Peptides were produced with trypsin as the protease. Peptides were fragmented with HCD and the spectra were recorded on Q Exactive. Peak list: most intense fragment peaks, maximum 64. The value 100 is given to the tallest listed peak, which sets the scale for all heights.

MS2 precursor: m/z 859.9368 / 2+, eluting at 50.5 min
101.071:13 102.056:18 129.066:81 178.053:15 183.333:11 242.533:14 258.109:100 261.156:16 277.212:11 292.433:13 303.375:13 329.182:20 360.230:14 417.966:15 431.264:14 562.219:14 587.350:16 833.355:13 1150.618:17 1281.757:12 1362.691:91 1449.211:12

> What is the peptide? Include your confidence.
GAEVPDSFDTLGVAVNK (confident, 99%)

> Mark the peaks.
a2+ = 101.071, immonium E = 102.056, b2+ = 129.066, b3+ = 258.109, y2+ = 261.156, y3+ = 360.230, y4+ = 431.264, int PDSFD = 562.219, y6+ = 587.350, y11+ = 1150.618, y13+ = 1362.691

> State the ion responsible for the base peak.
The peak at m/z 258.109 comes from b3+, that is, the first 3 residues (GAE), charge 1+.